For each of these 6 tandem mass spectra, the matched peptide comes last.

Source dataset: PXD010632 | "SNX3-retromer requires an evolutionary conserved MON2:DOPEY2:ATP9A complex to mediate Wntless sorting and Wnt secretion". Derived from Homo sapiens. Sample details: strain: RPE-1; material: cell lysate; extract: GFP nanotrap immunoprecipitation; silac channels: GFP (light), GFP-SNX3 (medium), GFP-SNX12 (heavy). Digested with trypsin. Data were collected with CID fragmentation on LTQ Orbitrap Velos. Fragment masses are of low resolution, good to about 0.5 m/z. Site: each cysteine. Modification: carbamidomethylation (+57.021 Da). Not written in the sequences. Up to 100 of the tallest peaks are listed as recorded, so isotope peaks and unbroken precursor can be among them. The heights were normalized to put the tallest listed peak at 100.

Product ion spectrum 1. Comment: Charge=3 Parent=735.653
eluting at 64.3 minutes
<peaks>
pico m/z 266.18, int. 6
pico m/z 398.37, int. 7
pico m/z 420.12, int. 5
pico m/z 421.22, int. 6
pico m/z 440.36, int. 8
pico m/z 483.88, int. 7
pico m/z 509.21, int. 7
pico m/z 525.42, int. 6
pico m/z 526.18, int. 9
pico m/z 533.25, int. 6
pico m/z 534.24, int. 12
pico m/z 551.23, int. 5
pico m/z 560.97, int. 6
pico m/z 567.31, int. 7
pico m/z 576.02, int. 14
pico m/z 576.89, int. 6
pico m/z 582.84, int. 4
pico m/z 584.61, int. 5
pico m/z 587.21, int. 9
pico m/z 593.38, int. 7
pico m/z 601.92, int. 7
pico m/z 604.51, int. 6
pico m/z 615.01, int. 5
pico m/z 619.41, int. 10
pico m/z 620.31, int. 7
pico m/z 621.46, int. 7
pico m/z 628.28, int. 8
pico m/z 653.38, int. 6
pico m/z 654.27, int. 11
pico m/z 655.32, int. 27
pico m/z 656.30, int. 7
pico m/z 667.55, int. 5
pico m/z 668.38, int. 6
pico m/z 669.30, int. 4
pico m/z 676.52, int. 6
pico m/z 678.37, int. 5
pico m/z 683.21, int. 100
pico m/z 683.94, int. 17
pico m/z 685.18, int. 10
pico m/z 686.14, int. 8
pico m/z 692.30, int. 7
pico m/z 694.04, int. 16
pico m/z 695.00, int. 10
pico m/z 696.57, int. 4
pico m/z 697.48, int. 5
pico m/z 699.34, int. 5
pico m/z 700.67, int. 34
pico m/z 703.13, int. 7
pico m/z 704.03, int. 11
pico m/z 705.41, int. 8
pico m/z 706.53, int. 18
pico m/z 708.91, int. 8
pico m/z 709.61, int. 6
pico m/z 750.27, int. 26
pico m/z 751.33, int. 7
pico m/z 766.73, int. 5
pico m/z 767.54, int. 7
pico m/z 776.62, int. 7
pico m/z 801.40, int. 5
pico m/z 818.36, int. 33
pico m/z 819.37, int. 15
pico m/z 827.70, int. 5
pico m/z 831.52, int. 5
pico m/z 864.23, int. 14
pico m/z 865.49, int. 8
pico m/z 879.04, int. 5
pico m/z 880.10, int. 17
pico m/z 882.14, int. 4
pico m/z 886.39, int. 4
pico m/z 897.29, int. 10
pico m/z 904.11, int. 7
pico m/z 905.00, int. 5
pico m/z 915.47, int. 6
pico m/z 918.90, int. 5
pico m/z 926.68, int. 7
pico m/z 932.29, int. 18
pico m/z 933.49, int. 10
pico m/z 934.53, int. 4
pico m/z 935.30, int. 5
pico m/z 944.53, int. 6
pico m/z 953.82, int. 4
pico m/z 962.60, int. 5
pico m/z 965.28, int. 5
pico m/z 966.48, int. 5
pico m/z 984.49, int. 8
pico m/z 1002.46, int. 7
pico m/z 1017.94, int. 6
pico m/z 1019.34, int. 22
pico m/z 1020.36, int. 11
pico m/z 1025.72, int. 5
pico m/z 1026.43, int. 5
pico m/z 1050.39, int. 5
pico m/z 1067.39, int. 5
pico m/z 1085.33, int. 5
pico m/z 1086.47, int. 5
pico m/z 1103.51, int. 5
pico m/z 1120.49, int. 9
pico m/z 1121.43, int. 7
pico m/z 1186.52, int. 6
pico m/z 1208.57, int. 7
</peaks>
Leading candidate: QDGHLWCSTTSNYEQDQK(+8.01) - near certain
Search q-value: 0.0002
Marked peaks: 526.18: y4; 655.32: y5; 818.36: y6; 932.29: y7; 1019.34: y8; 1120.49: y9; 551.23: b5; 897.29: b7; 984.49: b8; 1085.33: b9; 1186.52: b10; 509.21: y4-NH3; 420.12: b4-H2O; 533.25: b5-H2O; 534.24: b5-NH3 or b9-H2O++; 656.30: y5 13C; 819.37: y6 13C; 933.49: y7 13C; 1020.36: y8 13C; 1121.43: y9 13C

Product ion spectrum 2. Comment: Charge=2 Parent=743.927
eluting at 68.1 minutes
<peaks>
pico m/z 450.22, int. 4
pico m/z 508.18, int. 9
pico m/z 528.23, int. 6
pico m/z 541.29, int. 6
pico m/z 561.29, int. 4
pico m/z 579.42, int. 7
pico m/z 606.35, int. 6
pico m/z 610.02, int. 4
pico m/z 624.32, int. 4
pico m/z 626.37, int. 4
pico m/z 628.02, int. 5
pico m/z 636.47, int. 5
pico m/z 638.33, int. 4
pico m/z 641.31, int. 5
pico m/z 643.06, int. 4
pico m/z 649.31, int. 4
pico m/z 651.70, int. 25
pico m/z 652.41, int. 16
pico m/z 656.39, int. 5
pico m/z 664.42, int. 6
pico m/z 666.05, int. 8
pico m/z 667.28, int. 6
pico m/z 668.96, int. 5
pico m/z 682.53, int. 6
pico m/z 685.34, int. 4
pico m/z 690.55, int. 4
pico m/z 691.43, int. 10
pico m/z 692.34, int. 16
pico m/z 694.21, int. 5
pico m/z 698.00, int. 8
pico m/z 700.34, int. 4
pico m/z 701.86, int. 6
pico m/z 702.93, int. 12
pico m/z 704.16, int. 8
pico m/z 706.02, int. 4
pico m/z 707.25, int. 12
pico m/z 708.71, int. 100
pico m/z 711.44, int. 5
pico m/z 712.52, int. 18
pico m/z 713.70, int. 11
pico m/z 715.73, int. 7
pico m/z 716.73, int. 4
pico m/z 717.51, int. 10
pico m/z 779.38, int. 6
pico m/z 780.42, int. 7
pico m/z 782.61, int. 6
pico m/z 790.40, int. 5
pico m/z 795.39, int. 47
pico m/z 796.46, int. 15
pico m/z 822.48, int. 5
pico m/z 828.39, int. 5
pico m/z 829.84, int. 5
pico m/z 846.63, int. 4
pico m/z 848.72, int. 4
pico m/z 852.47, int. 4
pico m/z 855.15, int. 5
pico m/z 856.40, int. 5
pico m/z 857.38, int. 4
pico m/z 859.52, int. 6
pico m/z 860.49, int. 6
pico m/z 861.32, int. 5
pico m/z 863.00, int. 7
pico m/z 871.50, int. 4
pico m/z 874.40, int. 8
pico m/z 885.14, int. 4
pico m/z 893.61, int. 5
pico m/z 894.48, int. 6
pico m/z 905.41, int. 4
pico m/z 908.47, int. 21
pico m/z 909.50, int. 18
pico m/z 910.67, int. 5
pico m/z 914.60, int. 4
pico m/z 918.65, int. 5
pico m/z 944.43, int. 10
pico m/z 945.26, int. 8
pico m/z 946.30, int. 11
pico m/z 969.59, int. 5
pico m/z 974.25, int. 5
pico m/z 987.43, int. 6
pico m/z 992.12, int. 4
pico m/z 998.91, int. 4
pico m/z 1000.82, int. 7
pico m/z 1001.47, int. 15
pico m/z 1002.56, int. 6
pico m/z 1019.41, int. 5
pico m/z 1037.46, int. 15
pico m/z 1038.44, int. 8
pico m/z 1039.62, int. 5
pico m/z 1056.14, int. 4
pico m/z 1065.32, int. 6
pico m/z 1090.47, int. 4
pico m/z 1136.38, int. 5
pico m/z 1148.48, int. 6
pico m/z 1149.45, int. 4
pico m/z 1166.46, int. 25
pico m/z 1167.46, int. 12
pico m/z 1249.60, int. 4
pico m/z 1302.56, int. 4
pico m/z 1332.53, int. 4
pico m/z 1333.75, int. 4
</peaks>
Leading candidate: ALK(+8.01)EEIGNVQLEK(+8.01) - near certain
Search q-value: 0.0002
Marked peaks: 624.32: y5; 795.39: y7; 908.47: y8; 1037.46: y9; 1166.46: y10; 708.71: y12++; 450.22: b4; 692.34: b6; 1090.47: b10; 508.18: y4-NH3; 606.35: y5-H2O; 561.29: b5-H2O; 944.43: b9-H2O; 796.46: y7 13C; 1038.44: y9 13C; 1167.46: y10 13C

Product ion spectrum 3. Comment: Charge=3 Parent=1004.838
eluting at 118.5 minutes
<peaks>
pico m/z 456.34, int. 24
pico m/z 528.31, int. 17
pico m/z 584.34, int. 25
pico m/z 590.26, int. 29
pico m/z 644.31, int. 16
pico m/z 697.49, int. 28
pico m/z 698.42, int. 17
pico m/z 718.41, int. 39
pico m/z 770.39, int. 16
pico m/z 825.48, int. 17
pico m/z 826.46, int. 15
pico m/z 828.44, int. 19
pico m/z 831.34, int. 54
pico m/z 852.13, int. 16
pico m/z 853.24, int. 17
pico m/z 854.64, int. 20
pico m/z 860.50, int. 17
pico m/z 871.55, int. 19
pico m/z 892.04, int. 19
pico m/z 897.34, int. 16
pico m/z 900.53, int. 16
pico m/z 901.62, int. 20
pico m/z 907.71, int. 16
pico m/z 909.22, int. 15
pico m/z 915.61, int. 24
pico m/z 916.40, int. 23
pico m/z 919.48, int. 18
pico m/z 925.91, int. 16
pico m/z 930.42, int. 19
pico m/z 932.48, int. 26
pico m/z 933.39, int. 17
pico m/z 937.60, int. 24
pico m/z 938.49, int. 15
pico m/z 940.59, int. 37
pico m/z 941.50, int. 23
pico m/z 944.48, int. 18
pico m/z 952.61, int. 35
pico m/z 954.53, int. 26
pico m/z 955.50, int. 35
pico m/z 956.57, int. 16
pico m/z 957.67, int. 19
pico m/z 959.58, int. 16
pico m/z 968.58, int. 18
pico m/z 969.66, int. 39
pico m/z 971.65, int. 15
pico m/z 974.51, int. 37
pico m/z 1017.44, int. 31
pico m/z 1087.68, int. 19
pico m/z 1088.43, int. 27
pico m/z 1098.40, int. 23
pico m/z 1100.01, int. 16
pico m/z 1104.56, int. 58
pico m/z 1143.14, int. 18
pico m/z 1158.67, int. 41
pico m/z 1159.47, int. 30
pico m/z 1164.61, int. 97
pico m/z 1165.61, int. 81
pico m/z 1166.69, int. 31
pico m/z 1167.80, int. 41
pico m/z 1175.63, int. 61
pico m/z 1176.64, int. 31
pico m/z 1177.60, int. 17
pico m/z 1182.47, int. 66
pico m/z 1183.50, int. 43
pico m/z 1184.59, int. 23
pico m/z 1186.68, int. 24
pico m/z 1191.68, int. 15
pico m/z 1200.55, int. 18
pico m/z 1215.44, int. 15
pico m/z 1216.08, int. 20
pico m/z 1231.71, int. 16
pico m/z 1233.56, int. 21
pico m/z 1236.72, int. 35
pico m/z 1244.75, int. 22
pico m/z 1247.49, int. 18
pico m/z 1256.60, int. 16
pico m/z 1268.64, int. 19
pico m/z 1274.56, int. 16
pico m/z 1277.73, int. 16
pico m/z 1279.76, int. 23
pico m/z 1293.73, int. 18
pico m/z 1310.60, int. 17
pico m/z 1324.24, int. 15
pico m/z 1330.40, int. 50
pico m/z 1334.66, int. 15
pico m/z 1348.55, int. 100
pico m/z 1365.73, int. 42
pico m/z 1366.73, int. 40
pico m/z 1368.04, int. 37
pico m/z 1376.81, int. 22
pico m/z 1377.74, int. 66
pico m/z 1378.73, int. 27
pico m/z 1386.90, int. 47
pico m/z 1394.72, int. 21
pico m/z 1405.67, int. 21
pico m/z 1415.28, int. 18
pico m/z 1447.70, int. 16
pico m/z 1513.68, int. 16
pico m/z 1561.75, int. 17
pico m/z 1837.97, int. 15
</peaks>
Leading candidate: TVQPVAM(+15.99)GPDGLPVDASSVSNNYIQTLGR(+10.01) - near certain
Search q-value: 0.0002
Marked peaks: 456.34: y4; 584.34: y5; 697.49: y6; 860.50: y7; 974.51: y8; 1088.43: y9; 1175.63: y10; 1274.56: y11; 1244.75: y24++; 897.34: b9; 1182.47: b12; 1837.97: b19; 919.48: b19++; 1158.67: b23++; 1215.44: b24++; 1256.60: y11-H2O; 1164.61: b12-H2O; 1165.61: b12-H2O 13C; 1176.64: y10 13C; 1183.50: b12 13C

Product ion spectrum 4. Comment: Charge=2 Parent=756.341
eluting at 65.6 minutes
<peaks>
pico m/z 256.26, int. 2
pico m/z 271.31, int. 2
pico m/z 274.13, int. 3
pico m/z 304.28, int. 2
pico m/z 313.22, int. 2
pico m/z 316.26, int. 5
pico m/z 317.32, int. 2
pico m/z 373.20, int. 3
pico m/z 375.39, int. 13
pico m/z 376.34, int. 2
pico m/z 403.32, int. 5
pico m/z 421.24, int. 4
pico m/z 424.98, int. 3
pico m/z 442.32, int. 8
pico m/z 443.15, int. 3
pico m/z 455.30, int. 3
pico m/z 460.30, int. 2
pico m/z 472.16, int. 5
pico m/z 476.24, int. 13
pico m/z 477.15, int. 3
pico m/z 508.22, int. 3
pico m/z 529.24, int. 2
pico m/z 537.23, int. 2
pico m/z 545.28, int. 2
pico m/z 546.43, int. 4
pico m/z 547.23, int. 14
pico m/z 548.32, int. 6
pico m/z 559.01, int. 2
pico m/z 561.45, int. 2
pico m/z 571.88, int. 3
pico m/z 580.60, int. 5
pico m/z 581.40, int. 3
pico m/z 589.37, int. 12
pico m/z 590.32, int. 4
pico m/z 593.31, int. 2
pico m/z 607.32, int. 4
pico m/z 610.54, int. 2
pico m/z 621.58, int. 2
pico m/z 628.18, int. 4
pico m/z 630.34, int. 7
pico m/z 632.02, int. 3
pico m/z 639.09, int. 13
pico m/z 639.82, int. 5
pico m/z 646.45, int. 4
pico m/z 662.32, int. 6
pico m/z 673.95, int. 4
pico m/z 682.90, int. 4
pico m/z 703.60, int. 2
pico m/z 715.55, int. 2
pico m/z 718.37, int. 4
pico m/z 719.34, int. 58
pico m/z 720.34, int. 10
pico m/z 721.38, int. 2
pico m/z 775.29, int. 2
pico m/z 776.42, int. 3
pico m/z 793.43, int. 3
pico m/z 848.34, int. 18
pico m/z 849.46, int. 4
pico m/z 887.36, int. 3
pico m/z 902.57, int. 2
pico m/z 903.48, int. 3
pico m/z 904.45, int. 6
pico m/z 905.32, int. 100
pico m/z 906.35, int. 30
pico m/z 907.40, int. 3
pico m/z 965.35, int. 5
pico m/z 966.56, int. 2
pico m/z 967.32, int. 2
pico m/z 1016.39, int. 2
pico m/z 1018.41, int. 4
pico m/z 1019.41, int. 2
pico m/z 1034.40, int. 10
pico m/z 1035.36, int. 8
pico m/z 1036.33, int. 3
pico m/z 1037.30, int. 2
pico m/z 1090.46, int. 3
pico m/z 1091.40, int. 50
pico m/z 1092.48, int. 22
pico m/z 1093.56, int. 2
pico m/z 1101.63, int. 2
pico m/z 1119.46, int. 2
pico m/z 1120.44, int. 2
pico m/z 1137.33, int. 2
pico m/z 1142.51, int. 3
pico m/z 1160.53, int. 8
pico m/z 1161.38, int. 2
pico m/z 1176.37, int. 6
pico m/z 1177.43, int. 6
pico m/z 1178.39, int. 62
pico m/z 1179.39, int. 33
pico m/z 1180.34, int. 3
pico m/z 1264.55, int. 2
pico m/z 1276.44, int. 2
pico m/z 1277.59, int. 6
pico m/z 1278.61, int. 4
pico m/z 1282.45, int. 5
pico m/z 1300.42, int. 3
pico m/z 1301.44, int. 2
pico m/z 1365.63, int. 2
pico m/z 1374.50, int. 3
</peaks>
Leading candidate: FSVSGEGEGDATYGK(+8.01) - near certain
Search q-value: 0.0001
Marked peaks: 476.24: y4; 547.23: y5; 662.32: y6; 719.34: y7; 848.34: y8; 905.32: y9; 1034.40: y10; 1091.40: y11; 1178.39: y12; 1277.59: y13; 639.09: y13++; 421.24: b4; 607.32: b6; 793.43: b8; 965.35: b10; 1137.33: b12; 1300.42: b13; 529.24: y5-H2O; 887.36: y9-H2O; 1016.39: y10-H2O; 1160.53: y12-H2O; 589.37: b6-H2O; 775.29: b8-H2O; 1018.41: b11-H2O; 1119.46: b12-H2O; 1282.45: b13-H2O; 477.15: y4 13C; 548.32: y5 13C; 590.32: b6-H2O 13C; 720.34: y7 13C; 849.46: y8 13C; 906.35: y9 13C; 1019.41: b11-H2O 13C; 1035.36: y10 13C; 1092.48: y11 13C; 1179.39: y12 13C; 1278.61: y13 13C; 1301.44: b13 13C

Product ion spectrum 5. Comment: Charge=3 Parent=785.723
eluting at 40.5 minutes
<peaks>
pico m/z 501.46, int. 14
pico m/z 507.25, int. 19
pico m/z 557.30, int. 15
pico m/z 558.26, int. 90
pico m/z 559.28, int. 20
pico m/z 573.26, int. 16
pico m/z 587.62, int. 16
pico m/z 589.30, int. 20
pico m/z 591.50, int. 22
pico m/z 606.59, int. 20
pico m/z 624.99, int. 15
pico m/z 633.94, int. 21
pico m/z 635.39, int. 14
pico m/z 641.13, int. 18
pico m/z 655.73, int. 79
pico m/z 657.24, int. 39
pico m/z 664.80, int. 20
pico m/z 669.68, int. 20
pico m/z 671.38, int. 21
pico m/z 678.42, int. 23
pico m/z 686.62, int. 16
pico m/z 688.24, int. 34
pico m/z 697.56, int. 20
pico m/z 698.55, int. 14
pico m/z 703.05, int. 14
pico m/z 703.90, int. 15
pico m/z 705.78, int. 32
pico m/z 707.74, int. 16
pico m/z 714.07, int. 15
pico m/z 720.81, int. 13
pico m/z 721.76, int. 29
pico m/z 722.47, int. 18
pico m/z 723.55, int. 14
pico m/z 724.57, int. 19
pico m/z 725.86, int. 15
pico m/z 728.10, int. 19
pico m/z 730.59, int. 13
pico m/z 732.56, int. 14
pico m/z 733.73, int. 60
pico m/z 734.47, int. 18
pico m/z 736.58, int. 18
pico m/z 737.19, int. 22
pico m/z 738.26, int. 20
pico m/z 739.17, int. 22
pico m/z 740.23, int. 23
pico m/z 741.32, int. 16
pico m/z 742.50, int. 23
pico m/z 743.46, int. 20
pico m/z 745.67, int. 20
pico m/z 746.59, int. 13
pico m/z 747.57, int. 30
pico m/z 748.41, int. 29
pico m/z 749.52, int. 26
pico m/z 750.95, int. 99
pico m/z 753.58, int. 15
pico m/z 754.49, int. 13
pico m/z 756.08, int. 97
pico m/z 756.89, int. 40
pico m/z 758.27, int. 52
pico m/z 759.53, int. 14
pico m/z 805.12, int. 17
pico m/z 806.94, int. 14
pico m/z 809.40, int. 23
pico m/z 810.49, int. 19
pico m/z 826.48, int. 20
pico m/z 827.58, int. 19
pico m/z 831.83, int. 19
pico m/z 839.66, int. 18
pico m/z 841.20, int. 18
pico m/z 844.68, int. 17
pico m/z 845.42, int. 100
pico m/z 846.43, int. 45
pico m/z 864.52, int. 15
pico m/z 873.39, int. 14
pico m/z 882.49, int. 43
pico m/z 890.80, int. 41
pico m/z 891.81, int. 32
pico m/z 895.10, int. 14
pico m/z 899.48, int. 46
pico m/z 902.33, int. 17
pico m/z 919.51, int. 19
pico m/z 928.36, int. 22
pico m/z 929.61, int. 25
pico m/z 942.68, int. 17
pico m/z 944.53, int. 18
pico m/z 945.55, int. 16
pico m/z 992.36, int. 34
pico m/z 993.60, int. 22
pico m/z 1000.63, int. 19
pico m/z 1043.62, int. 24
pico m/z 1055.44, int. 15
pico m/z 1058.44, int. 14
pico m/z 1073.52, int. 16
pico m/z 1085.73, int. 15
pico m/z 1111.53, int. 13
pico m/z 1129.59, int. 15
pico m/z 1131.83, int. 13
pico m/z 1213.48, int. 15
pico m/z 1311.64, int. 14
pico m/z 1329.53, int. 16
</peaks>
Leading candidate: K(+8.01)GALETDNSNSSAQVSTVGQTSR(+10.01) - near certain
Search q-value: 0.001
Marked peaks: 558.26: y5; 657.24: y6; 758.27: y7; 845.42: y8; 944.53: y9; 507.25: b5; 756.08: b15++; 899.48: b18++; 992.36: b20++; 559.28: y5 13C; 846.43: y8 13C

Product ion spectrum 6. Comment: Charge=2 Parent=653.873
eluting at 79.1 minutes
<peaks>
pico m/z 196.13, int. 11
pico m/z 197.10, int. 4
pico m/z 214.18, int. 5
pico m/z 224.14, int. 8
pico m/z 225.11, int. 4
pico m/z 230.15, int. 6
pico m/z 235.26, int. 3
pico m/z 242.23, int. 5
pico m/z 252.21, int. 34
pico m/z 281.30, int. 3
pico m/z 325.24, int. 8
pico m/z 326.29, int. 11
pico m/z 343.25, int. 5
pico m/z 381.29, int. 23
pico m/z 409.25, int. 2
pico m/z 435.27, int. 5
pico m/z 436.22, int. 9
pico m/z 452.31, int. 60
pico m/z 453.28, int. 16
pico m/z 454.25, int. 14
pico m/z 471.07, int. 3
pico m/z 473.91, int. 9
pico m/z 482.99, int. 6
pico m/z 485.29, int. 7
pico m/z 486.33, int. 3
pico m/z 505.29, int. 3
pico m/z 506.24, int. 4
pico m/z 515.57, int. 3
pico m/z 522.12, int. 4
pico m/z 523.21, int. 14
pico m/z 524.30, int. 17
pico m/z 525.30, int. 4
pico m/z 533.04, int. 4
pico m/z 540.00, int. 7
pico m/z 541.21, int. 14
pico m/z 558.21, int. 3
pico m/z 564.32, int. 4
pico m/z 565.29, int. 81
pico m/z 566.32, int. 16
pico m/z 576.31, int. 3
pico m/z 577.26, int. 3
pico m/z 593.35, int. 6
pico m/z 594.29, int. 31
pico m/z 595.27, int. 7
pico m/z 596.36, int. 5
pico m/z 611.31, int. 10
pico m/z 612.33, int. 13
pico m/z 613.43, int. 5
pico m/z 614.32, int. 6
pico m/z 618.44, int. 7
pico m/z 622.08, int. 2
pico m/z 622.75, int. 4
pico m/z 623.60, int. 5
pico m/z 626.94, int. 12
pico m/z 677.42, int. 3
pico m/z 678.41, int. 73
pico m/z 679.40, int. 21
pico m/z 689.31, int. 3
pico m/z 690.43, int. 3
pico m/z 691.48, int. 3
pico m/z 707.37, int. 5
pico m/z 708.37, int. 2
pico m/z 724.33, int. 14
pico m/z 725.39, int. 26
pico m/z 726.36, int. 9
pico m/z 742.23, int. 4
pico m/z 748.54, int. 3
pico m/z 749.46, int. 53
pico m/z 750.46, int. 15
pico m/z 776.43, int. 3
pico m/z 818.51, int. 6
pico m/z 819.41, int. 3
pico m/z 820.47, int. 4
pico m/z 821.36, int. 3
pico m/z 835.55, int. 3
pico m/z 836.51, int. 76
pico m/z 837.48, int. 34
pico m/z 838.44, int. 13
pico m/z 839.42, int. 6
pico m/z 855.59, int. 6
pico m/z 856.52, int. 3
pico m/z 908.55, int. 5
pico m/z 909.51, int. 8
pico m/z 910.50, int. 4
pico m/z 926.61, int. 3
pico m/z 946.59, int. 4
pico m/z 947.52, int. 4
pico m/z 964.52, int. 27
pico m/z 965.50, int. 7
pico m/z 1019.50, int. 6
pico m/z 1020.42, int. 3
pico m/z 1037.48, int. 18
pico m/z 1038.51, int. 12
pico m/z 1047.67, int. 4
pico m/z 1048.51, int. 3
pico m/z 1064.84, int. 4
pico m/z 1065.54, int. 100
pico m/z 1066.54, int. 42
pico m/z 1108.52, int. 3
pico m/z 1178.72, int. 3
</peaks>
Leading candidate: QITQSALLAEAR(+6.02) - near certain
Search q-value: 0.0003
Marked peaks: 252.21: y2; 381.29: y3; 452.31: y4; 565.29: y5; 678.41: y6; 749.46: y7; 836.51: y8; 964.52: y9; 1065.54: y10; 1178.72: y11; 242.23: b2; 343.25: b3; 558.21: b5; 855.59: b8; 926.61: b9; 435.27: y4-NH3; 818.51: y8-H2O; 946.59: y9-H2O; 947.52: y9-NH3; 473.91: y9-H2O++; 1047.67: y10-H2O; 524.30: y10-H2O++; 224.14: b2-H2O; 325.24: b3-H2O; 326.29: b3-NH3; 541.21: b5-NH3; 611.31: b6-H2O; 612.33: b6-NH3; 724.33: b7-H2O; 725.39: b7-NH3; 908.55: b9-H2O; 909.51: b9-NH3; 1037.48: b10-H2O; 1108.52: b11-H2O; 214.18: a2; 566.32: y5 13C; 613.43: b6-NH3 13C; 679.40: y6 13C; 726.36: b7-NH3 13C; 750.46: y7 13C; 837.48: y8 13C; 856.52: b8 13C; 910.50: b9-NH3 13C; 965.50: y9 13C; 1066.54: y10 13C